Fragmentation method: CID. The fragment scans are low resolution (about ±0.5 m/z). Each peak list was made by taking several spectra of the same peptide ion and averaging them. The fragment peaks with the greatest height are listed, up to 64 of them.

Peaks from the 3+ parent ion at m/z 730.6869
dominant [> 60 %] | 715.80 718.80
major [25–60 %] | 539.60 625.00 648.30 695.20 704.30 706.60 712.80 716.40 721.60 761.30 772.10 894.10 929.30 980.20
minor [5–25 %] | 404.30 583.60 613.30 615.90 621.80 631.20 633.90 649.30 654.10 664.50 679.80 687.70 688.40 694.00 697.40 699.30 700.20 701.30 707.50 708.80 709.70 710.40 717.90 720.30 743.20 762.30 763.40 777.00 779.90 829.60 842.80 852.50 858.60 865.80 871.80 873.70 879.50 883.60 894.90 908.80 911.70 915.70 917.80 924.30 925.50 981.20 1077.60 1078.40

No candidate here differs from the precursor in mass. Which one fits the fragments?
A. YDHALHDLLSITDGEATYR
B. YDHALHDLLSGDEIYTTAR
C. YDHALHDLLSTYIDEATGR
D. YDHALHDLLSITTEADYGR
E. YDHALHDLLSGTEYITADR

Option C: YDHALHDLLSTYIDEATGR.

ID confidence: 0.99
Annotation:
404.30  y4
539.60  b9++
613.30  y11++
625.00  b11-H2O++
631.20  y6-NH3
633.90  b11++
648.30  y6
649.30  y6 iso1
715.80  b12++
761.30  y7
762.30  y7 iso1
772.10  b13++
829.60  b14++
852.50  y15++ or b7
894.10  b15++
924.30  y8
929.30  b16++
980.20  b17++